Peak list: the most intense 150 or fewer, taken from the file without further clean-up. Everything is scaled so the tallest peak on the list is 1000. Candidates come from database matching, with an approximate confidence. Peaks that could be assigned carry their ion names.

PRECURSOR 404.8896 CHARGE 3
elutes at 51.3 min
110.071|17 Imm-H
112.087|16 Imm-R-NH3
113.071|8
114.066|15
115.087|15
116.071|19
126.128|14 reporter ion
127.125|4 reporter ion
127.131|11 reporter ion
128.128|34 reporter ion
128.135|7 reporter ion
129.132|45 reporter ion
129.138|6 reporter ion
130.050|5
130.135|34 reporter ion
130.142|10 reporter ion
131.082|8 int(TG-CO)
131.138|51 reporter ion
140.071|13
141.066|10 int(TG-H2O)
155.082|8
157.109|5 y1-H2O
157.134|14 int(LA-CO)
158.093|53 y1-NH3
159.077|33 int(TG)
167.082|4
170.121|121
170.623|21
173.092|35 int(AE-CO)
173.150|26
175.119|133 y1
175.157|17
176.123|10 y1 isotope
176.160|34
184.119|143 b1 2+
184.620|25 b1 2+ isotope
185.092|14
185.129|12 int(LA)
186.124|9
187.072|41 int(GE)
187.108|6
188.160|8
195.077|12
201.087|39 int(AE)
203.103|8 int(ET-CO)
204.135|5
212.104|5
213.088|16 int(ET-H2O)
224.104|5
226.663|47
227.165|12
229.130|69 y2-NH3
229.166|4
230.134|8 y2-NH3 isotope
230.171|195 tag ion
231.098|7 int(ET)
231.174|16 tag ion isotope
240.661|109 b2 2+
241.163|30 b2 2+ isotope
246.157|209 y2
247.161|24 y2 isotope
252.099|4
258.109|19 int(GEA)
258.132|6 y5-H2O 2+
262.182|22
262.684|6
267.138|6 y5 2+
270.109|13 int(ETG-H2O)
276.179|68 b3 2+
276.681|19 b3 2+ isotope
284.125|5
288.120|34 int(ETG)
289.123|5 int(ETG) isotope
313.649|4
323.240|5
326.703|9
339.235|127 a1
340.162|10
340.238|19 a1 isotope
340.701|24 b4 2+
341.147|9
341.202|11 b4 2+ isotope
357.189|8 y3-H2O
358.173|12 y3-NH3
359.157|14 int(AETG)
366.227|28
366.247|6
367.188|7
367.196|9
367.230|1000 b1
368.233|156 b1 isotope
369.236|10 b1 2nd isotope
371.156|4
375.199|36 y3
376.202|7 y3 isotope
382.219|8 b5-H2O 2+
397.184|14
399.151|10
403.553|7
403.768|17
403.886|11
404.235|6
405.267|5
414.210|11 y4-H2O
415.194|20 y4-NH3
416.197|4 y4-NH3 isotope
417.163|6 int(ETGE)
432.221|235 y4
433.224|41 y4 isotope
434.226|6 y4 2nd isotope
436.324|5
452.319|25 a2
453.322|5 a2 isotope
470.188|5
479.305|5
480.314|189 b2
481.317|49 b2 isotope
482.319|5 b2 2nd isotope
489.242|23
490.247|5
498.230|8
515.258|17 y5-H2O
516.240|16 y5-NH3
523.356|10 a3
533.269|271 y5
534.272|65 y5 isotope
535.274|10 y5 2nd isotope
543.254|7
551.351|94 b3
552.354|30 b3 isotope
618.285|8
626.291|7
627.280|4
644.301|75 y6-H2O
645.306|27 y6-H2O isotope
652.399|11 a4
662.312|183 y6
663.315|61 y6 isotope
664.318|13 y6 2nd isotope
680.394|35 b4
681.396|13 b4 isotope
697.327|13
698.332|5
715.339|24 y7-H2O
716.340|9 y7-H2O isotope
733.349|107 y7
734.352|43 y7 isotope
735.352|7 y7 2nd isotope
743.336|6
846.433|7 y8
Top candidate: [+229.1629]-HLAETGEAR
Certainty: 99%
Next best: none in contention
Formula: C48[13C]4H86N15[15N]O17; Monoisotopic mass: 1211.6461 Da; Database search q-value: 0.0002; Protein match: DUF1400 domain-containing protein (Synpcc7942_2609, Q31JY0); Location: 46-54; Precursor neutral mass: 1211.647 Da; Order taken from the database: none

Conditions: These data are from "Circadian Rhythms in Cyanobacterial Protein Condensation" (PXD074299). The sample was obtained from Synechococcus elongatus PCC 7942 = FACHB-805. Sample conditions: strain: PCC 7942; time: dawn; extract: soluble supernatant fraction. Peptides were produced with trypsin as the protease. The instrument was Orbitrap Fusion Lumos, and the fragmentation method was HCD.